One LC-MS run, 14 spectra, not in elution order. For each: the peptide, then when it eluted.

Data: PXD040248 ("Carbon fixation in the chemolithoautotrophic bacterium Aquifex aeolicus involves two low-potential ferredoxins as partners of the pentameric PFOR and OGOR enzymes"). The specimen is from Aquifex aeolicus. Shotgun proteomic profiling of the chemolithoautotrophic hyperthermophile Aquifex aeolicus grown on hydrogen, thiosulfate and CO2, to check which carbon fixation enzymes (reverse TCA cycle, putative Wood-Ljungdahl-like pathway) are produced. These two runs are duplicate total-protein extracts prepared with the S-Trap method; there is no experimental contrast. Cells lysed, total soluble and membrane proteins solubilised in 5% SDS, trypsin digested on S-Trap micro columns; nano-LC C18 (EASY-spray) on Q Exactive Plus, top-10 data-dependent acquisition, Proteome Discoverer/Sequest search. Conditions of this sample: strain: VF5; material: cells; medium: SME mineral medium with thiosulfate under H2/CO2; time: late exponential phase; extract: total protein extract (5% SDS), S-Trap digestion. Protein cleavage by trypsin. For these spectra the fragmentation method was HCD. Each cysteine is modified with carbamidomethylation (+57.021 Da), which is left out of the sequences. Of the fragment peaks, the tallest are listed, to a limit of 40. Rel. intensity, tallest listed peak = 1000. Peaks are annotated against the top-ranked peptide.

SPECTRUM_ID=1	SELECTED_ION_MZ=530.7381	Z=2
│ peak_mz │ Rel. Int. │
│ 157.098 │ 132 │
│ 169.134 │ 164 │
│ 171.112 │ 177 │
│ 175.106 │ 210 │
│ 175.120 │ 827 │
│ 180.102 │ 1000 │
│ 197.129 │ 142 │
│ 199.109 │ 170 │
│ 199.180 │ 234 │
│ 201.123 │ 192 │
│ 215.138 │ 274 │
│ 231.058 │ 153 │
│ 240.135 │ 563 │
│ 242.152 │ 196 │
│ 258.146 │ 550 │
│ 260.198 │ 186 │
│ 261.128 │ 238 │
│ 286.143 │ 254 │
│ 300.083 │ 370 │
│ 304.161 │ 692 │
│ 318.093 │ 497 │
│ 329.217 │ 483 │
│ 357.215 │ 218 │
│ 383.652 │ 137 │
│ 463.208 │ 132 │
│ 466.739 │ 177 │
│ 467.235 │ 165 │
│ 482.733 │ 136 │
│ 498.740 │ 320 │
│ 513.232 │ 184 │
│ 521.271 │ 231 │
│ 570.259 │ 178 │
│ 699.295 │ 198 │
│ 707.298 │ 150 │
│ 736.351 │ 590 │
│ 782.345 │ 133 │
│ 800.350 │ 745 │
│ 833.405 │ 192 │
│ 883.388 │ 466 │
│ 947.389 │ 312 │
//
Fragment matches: 570.259 y4 | 699.295 y5 +E | 800.350 y6 +T | 947.389 y7 +M(ox) | 261.128 b2 +LM(ox) | 258.146 y2-H2O | 736.351 y6-CH4SO | 782.345 y6-H2O | 883.388 y7-CH4SO | 197.129 b2-CH4SO | 498.740 parent-CH4SO²⁺
Candidates: {"LM(ox)TEM(ox)FEK": "firm"}
RT (min): 40.0

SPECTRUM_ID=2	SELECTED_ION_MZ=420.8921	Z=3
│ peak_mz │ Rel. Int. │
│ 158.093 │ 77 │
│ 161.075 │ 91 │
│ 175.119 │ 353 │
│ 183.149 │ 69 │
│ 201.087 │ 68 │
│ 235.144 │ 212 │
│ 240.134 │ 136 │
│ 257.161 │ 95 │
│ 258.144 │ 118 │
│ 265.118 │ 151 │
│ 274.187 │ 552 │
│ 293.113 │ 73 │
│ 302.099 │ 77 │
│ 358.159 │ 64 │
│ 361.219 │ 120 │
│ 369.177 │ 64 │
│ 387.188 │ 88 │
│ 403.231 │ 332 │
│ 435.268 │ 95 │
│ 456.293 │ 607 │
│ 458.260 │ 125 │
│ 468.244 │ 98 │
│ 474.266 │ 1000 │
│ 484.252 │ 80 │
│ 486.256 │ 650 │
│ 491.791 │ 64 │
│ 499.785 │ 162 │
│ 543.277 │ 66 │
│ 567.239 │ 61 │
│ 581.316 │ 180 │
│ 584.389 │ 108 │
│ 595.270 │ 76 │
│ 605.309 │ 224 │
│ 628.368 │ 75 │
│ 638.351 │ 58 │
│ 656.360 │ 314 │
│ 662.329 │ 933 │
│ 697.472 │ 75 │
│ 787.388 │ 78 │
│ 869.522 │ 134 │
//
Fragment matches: 175.119 y1 +R | 274.187 y2 +V | 403.231 y3 +E | 474.266 y4 +A | 605.309 y5 +M | 662.329 y6 +G | 258.144 b2 +KE | 387.188 b3 +E | 486.256 b4 +V | 656.360 b6 +IG | 158.093 y1-NH3 | 257.161 y2-NH3 | 240.134 b2-H2O | 369.177 b3-H2O | 468.244 b4-H2O | 638.351 b6-H2O | 458.260 a4 | 628.368 a6 | 201.087 int. AE | 358.159 int. EEV
Candidates: {"KEEVIGMAEVR": "firm"}
RT (min): 59.0

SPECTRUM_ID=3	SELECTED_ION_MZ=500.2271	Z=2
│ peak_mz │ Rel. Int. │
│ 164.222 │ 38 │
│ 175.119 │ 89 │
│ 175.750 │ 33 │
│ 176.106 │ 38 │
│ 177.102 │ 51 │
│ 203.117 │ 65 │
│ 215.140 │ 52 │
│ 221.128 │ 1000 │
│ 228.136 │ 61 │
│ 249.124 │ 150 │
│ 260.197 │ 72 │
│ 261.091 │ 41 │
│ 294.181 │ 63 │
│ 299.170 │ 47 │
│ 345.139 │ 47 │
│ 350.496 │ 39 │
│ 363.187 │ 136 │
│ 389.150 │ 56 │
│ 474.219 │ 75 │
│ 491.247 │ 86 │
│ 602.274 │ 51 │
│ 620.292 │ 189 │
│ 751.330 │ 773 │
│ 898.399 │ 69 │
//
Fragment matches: 363.187 y3 +TDK | 491.247 y4 +Q | 620.292 y5 +E | 751.330 y6 +M | 898.399 y7 +F | 249.124 b2 +TF | 474.219 y4-NH3 | 602.274 y5-H2O | 221.128 a2 | 261.091 int. ME | 345.139 int. QTD | 389.150 int. MEQ
Candidates: {"TFMEQTDK": "firm"}
RT (min): 29.9

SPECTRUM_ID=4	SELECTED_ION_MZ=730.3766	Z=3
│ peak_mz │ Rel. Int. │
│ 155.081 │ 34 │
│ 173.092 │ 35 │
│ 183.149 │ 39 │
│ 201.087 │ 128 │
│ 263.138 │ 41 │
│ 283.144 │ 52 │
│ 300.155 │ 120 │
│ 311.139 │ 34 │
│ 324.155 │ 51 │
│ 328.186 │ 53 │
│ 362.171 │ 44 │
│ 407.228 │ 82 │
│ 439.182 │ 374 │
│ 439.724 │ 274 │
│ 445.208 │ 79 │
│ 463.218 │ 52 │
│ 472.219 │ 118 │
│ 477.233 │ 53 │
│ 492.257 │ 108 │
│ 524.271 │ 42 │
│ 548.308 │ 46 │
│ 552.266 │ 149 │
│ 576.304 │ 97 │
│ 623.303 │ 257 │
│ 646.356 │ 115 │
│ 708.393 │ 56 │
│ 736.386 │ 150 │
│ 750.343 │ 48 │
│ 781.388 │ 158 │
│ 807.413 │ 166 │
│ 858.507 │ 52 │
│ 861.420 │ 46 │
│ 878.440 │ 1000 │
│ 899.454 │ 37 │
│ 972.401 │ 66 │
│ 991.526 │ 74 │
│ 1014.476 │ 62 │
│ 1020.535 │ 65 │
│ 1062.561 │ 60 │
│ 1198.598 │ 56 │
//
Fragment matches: 407.228 y3 +PYK | 781.388 y6 +PYN | 878.440 y7 +P | 439.724 y7²⁺ | 991.526 y8 +L | 1062.561 y9 +A | 807.413 y14²⁺ | 201.087 b2 +EA | 300.155 b3 +V | 463.218 b4 +Y | 576.304 b5 +L | 899.454 b8 +PPE | 1014.476 b9 +D | 1198.598 b11 +IA | 861.420 y7-NH3 | 445.208 b4-H2O | 173.092 a2 | 548.308 a5 | 263.138 int. VY | 324.155 int. PPE | 439.182 int. PPED | 472.219 int. PPYN | 552.266 int. PPEDI | 623.303 int. PPEDIA
Candidates: {"EAVYLPPEDIALPPYNPYK": "firm"}
RT (min): 135.3

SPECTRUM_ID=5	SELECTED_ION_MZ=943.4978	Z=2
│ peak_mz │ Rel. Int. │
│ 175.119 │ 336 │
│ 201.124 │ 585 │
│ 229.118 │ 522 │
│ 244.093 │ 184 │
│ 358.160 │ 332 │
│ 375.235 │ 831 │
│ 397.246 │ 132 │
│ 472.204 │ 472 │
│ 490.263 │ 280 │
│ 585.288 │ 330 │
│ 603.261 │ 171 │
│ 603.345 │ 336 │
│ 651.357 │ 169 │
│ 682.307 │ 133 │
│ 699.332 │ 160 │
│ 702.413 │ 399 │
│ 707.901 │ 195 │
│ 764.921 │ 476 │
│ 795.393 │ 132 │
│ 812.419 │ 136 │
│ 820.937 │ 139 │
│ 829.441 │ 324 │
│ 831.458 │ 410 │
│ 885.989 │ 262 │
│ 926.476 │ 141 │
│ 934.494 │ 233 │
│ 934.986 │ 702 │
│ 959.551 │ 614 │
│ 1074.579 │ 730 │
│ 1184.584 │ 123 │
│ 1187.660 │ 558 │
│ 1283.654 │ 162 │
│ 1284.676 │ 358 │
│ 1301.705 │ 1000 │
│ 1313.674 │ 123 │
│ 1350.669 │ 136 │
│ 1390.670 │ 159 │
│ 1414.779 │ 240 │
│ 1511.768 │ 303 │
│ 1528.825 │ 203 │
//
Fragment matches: 175.119 y1 +R | 375.235 y3 +SI | 490.263 y4 +D | 603.345 y5 +L | 702.413 y6 +V | 831.458 y7 +E | 959.551 y8 +K | 1074.579 y9 +D | 1187.660 y10 +L | 1301.705 y11 +N | 651.357 y11²⁺ | 1414.779 y12 +L | 707.901 y12²⁺ | 1528.825 y13 +N | 764.921 y13²⁺ | 829.441 y14²⁺ +E | 885.989 y15²⁺ +L | 229.118 b2 +DL | 358.160 b3 +E | 472.204 b4 +N | 585.288 b5 +L | 699.332 b6 +N | 812.419 b7 +L | 1184.584 b10 +DKE | 1283.654 b11 +V | 1511.768 b13 +LD | 1284.676 y11-NH3 | 682.307 b6-NH3 | 795.393 b7-NH3 | 201.124 a2 | 934.494 parent-H2O²⁺ | 934.986 parent-NH3²⁺ | 244.093 int. EN
Candidates: {"DLENLNLDKEVLDSIR": "firm"}
RT (min): 132.2

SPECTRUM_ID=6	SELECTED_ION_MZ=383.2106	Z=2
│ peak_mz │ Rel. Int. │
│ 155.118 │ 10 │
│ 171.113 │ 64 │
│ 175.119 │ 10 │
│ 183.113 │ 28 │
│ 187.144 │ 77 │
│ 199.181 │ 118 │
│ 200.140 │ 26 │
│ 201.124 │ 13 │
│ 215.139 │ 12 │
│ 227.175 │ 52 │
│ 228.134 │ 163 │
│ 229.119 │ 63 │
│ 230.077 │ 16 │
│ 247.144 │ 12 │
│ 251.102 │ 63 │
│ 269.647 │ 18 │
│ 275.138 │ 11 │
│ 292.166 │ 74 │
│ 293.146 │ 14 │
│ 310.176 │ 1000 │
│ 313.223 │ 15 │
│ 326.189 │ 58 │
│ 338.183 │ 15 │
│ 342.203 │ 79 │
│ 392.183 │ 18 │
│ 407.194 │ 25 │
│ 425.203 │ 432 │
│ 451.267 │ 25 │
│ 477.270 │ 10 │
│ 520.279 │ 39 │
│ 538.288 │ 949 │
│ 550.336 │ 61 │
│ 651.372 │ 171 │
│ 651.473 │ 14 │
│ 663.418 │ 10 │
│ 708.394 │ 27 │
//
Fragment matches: 310.176 y2 +YK | 425.203 y3 +D | 538.288 y4 +L | 269.647 y4²⁺ | 651.372 y5 +L | 326.189 y5²⁺ | 708.394 y6 +G | 228.134 b3 +GGL | 292.166 y2-H2O | 293.146 y2-NH3 | 407.194 y3-H2O | 520.279 y4-H2O | 200.140 a3 | 171.113 int. GL | 199.181 int. LL-CO | 201.124 int. LD-CO | 227.175 int. LL | 229.119 int. LD | 342.203 int. LLD | 392.183 int. LDY
Candidates: {"GGLLDYK": "firm"}
RT (min): 59.9

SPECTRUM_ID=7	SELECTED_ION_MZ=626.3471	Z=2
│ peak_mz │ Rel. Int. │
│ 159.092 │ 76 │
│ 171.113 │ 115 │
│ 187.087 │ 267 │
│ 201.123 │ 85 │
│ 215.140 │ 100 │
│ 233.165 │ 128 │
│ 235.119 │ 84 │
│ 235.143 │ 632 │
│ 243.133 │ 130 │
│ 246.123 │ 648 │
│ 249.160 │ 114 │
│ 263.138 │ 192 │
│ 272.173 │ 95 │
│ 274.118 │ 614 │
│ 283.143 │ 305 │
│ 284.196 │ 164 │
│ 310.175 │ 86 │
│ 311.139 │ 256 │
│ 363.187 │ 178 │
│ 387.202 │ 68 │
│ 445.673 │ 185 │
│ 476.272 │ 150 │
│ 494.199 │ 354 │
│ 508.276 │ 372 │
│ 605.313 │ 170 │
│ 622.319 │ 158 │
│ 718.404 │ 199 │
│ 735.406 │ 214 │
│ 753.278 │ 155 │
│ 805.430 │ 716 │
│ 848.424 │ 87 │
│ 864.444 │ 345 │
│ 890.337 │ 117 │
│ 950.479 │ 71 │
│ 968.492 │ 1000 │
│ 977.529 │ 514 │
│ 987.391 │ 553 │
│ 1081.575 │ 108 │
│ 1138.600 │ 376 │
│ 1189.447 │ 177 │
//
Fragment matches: 363.187 y3 +SEK | 476.272 y4 +L | 605.313 y5 +E | 718.404 y6 +L | 805.430 y7 +S | 968.492 y8 +Y | 1081.575 y9 +I | 1138.600 y10 +G | 171.113 b2 +LG | 284.196 b3 +I | 950.479 y8-H2O
Candidates: {"LGIYSLELSEK": "firm"}
RT (min): 115.0

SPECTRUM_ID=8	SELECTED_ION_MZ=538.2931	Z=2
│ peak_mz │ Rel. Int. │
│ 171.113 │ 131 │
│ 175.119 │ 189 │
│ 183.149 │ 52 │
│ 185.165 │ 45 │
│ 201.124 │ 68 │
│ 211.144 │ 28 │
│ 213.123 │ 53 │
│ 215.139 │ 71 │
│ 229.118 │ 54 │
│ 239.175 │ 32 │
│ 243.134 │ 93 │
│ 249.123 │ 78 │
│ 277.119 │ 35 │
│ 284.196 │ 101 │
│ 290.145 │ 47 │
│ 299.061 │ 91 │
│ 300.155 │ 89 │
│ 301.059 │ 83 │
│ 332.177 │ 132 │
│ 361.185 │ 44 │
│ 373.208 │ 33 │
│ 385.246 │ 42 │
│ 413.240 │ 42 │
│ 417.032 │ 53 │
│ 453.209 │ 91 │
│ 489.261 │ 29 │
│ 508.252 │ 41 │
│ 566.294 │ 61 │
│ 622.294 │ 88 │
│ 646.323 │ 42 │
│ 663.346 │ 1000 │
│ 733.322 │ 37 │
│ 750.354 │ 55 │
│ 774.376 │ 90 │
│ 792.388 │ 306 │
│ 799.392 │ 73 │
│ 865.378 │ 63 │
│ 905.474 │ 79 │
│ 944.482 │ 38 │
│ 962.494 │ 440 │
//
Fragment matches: 175.119 y1 +R | 290.145 y2 +D | 453.209 y3 +Y | 566.294 y4 +I | 663.346 y5 +P | 332.177 y5²⁺ | 792.388 y6 +E | 905.474 y7 +I | 962.494 y8 +G | 171.113 b2 +IG | 284.196 b3 +I | 413.240 b4 +E | 646.323 y5-NH3 | 774.376 y6-H2O | 944.482 y8-H2O | 385.246 a4 | 183.149 int. PI-CO | 211.144 int. PI | 215.139 int. IE-CO | 243.134 int. IE | 300.155 int. GIE
Candidates: {"IGIEPIYDR": "firm"}
RT (min): 86.8

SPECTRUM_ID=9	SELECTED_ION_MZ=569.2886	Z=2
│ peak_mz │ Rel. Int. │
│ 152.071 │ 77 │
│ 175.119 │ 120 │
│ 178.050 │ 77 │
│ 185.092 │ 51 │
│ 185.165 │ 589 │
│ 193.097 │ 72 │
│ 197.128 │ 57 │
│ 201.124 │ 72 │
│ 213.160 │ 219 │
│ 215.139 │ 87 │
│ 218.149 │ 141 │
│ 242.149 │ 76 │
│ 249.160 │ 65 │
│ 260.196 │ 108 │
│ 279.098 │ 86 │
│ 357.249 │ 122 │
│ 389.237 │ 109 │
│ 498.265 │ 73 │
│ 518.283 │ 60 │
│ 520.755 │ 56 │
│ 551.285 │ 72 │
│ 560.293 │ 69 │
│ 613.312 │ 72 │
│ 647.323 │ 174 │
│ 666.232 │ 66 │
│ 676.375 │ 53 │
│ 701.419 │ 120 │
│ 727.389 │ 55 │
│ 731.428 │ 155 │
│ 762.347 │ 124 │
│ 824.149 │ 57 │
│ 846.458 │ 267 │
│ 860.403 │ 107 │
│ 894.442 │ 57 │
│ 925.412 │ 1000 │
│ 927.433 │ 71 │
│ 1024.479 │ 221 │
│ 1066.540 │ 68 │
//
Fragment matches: 260.196 y2 +LK | 389.237 y3 +E | 518.283 y4 +E | 647.323 y5 +E | 762.347 y6 +D | 925.412 y7 +Y | 1024.479 y8 +V | 213.160 b2 +IV | 185.165 a2 | 279.098 int. YD
Candidates: {"IVYDEEELK": "firm"}
RT (min): 64.6

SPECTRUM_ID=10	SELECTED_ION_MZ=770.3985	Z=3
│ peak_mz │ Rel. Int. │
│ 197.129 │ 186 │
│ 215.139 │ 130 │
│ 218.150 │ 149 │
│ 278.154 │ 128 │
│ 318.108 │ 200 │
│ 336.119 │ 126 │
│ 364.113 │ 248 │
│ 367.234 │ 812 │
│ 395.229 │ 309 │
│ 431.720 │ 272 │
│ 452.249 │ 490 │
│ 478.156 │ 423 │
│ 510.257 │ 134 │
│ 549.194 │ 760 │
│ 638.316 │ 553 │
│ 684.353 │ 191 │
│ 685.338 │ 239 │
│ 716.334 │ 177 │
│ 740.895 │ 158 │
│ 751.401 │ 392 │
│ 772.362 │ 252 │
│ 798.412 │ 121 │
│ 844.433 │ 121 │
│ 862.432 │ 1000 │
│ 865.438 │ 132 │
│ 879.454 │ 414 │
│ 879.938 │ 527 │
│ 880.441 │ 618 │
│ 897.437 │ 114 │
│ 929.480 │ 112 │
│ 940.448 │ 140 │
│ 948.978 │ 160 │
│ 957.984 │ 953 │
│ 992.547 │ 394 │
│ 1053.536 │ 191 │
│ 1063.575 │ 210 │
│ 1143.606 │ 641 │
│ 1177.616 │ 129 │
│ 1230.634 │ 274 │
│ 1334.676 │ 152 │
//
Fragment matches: 278.154 y2 +MK | 862.432 y7 | 431.720 y7²⁺ | 1143.606 y10 +PAI | 1230.634 y11 +S | 684.353 y12²⁺ +H | 740.895 y13²⁺ +I | 798.412 y14²⁺ +D | 879.938 y15²⁺ +Y | 929.480 y16²⁺ +V | 957.984 y17²⁺ +G | 395.229 b4 | 452.249 b5 +G | 1334.676 b13 | 948.978 y17-H2O²⁺ | 197.129 a2 | 367.234 a4 | 880.441 y15²⁺ 13C
Candidates: {"(pyro)-QIGIGVYDIHSPAIPTKEEMK": "firm"}
RT (min): 126.8

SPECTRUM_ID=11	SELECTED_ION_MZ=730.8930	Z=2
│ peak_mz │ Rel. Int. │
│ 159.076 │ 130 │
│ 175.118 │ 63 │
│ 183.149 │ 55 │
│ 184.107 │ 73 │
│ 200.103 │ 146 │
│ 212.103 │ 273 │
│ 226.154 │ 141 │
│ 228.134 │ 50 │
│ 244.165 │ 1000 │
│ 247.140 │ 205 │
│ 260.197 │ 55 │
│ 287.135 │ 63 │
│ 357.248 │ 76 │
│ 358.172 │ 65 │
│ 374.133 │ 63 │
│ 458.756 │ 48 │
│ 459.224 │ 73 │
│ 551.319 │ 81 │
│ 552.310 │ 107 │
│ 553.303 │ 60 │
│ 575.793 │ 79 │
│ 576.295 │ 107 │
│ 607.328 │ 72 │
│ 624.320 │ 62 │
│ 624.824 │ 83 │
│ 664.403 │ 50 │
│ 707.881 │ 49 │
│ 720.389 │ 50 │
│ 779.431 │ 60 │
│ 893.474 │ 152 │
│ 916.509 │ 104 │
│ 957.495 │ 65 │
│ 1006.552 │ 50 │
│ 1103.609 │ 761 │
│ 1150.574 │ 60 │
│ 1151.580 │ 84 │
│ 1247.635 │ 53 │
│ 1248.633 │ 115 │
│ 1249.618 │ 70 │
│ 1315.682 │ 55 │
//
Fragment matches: 260.197 y2 +LK | 551.319 y4 +YQ | 664.403 y5 +L | 779.431 y6 +D | 893.474 y7 +N | 1006.552 y8 +I | 1103.609 y9 +P | 552.310 y9²⁺ | 159.076 b2 +AS | 358.172 b4 +AQ | 607.328 y10-H2O²⁺ | 212.103 b3-H2O | 287.135 int. SAQ
Candidates: {"ASAQPINDLYQLK": "firm"}
RT (min): 99.4

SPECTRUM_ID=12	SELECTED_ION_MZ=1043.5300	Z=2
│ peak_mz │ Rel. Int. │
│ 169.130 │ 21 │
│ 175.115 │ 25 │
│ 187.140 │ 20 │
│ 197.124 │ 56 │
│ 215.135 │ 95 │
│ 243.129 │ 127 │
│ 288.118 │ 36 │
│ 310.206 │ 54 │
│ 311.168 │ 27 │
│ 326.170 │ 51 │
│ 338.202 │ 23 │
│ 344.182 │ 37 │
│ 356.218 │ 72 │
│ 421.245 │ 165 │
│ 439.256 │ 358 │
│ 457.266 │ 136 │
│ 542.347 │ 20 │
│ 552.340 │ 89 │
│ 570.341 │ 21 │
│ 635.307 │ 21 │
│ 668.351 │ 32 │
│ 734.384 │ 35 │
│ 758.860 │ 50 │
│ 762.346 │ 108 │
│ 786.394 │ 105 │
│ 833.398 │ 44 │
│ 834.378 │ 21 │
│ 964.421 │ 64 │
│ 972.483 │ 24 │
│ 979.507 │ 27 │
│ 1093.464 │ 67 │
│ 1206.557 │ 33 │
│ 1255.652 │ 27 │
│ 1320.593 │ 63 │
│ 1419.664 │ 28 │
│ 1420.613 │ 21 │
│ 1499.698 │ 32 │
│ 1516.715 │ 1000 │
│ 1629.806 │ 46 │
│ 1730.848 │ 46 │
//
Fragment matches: 762.346 y6 | 964.421 y8 +MA | 1093.464 y9 +E | 1206.557 y10 +L | 1320.593 y11 +N | 1419.664 y12 +V | 1516.715 y13 +P | 758.860 y13²⁺ | 1629.806 y14 +I | 1730.848 y15 +T | 356.218 b3 +ELI | 457.266 b4 +T | 1499.698 y13-NH3 | 439.256 b4-H2O | 552.340 b5-H2O
Candidates: {"ELITIPVNLEMAPTEEMR": "firm"}
RT (min): 137.8

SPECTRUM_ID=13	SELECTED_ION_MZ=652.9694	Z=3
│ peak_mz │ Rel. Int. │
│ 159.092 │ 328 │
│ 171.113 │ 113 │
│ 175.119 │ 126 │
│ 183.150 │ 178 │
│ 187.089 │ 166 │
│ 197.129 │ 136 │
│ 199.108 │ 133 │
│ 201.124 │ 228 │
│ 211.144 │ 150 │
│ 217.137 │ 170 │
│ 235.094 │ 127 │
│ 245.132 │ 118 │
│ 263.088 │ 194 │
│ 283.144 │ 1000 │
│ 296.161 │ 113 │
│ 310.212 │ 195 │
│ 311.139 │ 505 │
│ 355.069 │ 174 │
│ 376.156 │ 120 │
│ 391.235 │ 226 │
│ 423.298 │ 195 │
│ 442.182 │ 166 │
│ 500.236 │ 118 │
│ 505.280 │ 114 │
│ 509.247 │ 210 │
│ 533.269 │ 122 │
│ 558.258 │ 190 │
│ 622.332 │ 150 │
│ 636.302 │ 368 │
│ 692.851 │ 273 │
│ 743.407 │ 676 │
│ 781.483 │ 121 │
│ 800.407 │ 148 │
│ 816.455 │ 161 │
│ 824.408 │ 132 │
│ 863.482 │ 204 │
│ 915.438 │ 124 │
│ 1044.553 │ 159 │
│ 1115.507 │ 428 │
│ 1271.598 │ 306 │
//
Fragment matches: 391.235 y3 +PFK | 505.280 y4 +N | 800.407 y7 +HAS | 915.438 y8 +D | 1115.507 y10 +AE | 558.258 y10²⁺ | 1271.598 y12 +GV | 636.302 y12²⁺ | 692.851 y13²⁺ +I | 311.139 b2 +YF | 442.182 b3 +M | 283.144 a2 | 171.113 int. IG | 217.137 int. MI-CO | 235.094 int. MM-CO | 245.132 int. MI | 263.088 int. MM
Candidates: {"YFMMIGVAEDHASNPFK": "firm"}
RT (min): 129.1

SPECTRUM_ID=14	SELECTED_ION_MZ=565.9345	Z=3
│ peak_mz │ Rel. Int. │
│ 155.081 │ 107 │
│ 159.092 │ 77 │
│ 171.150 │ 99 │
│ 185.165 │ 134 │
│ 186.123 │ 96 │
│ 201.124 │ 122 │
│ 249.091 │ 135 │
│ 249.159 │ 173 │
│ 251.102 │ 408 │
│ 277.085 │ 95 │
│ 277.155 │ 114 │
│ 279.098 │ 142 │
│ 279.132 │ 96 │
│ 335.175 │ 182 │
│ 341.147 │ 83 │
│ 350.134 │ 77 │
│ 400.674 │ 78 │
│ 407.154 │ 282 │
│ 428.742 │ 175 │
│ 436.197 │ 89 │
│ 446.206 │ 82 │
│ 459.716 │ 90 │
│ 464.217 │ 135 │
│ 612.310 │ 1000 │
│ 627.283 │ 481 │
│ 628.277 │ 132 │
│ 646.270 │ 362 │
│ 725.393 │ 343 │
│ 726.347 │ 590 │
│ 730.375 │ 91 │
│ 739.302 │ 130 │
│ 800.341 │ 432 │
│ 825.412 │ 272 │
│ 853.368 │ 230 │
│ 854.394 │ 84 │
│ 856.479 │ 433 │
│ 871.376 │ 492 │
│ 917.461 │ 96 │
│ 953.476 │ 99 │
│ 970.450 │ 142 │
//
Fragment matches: 335.175 y3 +GMK | 464.217 y4 +E | 627.283 y5 +Y | 726.347 y6 +V | 825.412 y7 +V | 953.476 y9 +GA | 646.270 b6 | 800.341 b8 +PG | 400.674 b8²⁺ | 871.376 b9 +A | 436.197 b9²⁺ | 970.450 b10 +V | 446.206 y4-H2O | 853.368 b9-H2O | 155.081 int. PG | 341.147 int. DPGA | 350.134 int. YEG
Candidates: {"KEEGSDPGAVVYEGMK": "firm"}
RT (min): 65.4